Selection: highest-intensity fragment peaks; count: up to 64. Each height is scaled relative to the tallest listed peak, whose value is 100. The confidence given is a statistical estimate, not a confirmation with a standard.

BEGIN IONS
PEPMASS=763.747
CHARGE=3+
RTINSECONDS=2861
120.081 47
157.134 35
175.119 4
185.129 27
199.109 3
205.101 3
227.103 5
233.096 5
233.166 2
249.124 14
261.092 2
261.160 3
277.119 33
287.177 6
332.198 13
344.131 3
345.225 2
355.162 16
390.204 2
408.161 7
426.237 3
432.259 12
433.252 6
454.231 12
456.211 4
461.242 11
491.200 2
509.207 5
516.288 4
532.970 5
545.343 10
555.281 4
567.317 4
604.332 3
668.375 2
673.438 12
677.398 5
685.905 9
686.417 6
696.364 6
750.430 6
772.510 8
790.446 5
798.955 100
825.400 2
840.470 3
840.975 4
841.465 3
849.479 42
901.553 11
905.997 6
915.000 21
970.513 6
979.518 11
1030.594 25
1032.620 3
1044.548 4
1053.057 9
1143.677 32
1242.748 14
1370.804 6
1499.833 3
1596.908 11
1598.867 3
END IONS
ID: ALFEMTPEQVIEEVKISGLR
Certainty: 99%
Other contenders: nothing close
Mods: none | Molecular formula: C102H169N25O32S | Bond coverage: 17 of 19 | Source protein: NADH-quinone oxidoreductase subunit F (SAMN02745219_03254, A0A1M6LVU7) | Location: 199-218 | Precursor neutral mass: 2288.219 Da
Assigned peaks: 120.081 F immonium; 157.134 a2; 175.119 y1; 185.129 b2; 199.109 TP internal; 205.101 MT-CO internal; 227.103 PE internal; 233.096 MT internal; 233.166 LF-CO internal; 249.124 FE-CO internal; 261.092 EM internal; 261.160 LF internal; 277.119 FE internal; 332.198 b3; 345.225 y3; 355.162 PEQ internal; 390.204 LFE internal; 408.161 FEM internal; 432.259 y4; 454.231 PEQV internal; 456.211 TPEQ internal; 461.242 b4; 509.207 FEMT internal; 545.343 y5; 567.317 PEQVI internal; 673.438 y6; 677.398 y12-NH3++; 685.905 y12++; 696.364 PEQVIE internal; 750.430 y13++; 772.510 y7; 790.446 y14-NH3++; 798.955 y14++; 840.470 y15-H2O++; 840.975 y15-NH3++; 849.479 y15++; 901.553 y8; 905.997 y16-H2O++; 915.000 y16++; 970.513 y17-H2O++; 979.518 y17++; 1030.594 y9; 1044.548 y18-NH3++; 1053.057 y18++; 1143.677 y10; 1242.748 y11; 1370.804 y12; 1499.833 y13; 1596.908 y14

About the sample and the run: Sample source (organism): Desulfofundulus sp. TPOSR. Sample conditions: strain: TPOSR (DSM 110707); genome: GCF_011393055.1; material: cells; treatment: lactate (20 mM) as electron donor; time: mid-exponential phase. The peptides result from digestion with trypsin. Acquisition details: instrument Orbitrap Exploris 480, fragmentation HCD.